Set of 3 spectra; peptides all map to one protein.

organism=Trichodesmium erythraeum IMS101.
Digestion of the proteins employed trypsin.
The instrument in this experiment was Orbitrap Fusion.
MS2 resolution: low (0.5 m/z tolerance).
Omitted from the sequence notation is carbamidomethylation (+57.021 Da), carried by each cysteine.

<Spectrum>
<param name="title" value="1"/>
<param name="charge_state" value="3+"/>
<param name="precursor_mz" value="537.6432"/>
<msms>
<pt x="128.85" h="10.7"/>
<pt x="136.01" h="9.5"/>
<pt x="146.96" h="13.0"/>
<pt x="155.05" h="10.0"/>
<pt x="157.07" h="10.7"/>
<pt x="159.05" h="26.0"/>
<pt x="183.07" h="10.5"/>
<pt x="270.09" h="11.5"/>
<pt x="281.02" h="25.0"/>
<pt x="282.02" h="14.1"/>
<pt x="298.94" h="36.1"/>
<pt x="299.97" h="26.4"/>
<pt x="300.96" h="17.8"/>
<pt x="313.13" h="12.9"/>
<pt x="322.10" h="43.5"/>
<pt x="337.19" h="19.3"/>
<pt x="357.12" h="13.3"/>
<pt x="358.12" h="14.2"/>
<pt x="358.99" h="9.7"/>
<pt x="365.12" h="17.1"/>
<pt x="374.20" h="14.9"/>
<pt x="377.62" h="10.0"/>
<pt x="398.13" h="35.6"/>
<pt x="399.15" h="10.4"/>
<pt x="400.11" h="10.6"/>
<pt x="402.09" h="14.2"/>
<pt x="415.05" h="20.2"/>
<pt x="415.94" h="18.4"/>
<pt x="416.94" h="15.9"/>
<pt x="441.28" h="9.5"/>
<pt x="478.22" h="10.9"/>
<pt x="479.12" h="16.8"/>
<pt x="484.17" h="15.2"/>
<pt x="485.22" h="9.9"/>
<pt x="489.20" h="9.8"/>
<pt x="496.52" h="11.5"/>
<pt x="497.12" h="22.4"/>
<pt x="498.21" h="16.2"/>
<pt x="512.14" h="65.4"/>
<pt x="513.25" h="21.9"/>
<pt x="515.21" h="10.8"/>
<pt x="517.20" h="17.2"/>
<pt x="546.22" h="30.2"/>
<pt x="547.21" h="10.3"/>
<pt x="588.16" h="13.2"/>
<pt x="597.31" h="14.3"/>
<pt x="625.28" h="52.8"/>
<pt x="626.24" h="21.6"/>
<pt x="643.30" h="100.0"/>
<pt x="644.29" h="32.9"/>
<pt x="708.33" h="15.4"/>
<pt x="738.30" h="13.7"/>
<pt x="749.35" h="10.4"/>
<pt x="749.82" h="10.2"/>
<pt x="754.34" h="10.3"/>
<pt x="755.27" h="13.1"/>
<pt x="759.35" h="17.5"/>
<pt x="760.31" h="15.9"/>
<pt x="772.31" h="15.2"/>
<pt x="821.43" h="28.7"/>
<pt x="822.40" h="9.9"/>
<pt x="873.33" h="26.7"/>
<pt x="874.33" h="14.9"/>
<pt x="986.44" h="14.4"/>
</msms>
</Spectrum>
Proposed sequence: IPGPLFITEPGDKVK
Match probability: 99%
Other contenders: none
Assigned peaks: 146.96 y1, 322.10 y6²⁺, 337.19 a4, 365.12 b4, 374.20 y3, 478.22 b5, 489.20 y4, 546.22 y5, 547.21 y5 13C, 597.31 a6, 625.28 b6, 643.30 y6, 644.29 y6 13C, 738.30 b7, 749.35 y14²⁺, 772.31 y7, 821.43 b8-H2O, 822.40 b8-H2O 13C, 873.33 y8, 874.33 y8 13C, 986.44 y9

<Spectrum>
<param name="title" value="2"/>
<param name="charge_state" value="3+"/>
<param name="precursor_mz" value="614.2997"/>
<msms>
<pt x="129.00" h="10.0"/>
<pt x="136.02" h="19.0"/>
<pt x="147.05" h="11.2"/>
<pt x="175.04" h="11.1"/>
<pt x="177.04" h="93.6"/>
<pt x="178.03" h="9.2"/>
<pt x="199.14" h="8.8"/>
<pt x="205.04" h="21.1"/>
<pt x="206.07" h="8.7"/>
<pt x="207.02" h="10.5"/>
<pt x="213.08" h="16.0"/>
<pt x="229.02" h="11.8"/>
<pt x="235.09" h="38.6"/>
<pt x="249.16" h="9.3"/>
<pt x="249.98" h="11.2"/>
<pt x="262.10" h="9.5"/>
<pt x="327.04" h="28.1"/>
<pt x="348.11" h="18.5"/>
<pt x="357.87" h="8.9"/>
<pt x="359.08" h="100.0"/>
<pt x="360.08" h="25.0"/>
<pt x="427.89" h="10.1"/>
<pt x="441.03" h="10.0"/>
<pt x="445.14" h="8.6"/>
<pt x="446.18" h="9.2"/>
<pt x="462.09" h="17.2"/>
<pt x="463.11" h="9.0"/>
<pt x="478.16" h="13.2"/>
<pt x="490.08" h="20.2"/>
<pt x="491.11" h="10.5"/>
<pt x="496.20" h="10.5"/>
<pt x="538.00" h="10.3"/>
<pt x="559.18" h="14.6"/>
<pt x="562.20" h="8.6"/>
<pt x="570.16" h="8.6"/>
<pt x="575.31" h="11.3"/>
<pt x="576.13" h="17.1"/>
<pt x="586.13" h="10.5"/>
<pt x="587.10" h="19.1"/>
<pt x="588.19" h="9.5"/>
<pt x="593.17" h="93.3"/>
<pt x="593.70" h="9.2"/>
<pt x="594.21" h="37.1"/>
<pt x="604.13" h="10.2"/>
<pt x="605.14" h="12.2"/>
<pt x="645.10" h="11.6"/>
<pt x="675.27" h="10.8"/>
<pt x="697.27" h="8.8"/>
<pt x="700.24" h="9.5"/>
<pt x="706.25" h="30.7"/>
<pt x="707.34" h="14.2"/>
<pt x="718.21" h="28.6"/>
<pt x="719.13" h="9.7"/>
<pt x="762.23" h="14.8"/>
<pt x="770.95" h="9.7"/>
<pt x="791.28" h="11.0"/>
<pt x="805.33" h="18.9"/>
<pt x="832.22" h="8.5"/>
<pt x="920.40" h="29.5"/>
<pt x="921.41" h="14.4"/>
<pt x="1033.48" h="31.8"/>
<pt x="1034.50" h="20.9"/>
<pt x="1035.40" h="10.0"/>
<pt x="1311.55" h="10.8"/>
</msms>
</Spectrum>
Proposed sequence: GFNPDNYLDVLPHPDK
Match probability: 99%
Other contenders: none
Assigned peaks: 129.00 y1-H2O, 136.02 imm Y, 147.05 y1, 177.04 a2, 205.04 b2, 262.10 y2, 359.08 y3, 360.08 y3 13C, 478.16 y4-H2O, 496.20 y4, 559.18 b10-H2O²⁺, 593.17 y5, 645.10 b6, 706.25 y6, 707.34 y6 13C, 805.33 y7, 920.40 y8, 1033.48 y9, 1034.50 y9 13C

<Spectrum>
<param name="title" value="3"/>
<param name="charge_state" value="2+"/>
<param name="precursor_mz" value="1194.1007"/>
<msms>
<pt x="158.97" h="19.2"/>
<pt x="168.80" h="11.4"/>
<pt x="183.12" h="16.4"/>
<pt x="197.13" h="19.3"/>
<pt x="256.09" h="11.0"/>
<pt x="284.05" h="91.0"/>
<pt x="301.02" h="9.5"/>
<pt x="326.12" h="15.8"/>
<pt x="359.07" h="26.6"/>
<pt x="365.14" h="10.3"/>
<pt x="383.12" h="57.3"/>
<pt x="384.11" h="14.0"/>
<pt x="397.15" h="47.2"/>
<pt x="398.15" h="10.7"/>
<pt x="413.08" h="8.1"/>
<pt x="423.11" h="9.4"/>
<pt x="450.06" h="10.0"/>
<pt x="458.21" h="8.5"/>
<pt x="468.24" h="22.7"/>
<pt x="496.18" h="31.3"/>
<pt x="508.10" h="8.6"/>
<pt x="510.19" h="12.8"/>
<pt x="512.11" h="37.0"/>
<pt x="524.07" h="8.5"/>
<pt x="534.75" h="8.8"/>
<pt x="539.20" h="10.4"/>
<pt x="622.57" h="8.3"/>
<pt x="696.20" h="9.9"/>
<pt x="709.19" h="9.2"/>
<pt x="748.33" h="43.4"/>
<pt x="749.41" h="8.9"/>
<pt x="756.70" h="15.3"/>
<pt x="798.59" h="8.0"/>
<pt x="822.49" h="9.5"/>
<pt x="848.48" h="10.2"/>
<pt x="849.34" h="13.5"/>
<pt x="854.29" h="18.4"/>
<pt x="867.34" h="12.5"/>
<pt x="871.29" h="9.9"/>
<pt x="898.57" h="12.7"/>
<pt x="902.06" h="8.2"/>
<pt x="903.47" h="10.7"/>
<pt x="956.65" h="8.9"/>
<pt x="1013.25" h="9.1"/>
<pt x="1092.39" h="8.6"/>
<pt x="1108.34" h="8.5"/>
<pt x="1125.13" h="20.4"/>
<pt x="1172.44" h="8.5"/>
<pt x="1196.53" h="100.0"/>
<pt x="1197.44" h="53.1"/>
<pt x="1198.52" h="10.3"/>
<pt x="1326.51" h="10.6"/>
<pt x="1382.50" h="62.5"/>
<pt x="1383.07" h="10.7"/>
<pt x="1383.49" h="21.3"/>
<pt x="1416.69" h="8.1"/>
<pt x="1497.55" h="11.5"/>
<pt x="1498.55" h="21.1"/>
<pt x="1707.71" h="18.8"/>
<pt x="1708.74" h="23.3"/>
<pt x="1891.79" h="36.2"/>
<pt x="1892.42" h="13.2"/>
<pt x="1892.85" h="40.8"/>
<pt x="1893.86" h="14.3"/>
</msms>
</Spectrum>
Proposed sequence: VPWLPSPIDGEPSYTPYEALR
Match probability: 99%
Other contenders: none
Assigned peaks: 158.97 imm W, 197.13 b2, 359.07 y3, 365.14 b3-H2O, 383.12 b3, 384.11 b3 13C, 468.24 a4, 496.18 b4, 748.33 y6, 749.41 y6 13C, 849.34 y7, 854.29 y15²⁺, 1196.53 y10, 1197.44 y10 13C, 1382.50 y12, 1497.55 y13, 1707.71 y15, 1708.74 a16, 1891.79 y17

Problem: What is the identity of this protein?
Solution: Multicopper oxidase, type 2 (Tery_5023, Q10UY9).

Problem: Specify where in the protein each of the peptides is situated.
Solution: GFNPDNYLDVLPHPDK (23-38), VPWLPSPIDGEPSYTPYEALR (97-117), IPGPLFITEPGDKVK (133-147).

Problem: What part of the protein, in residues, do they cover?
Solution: 52/1346 residues (4%).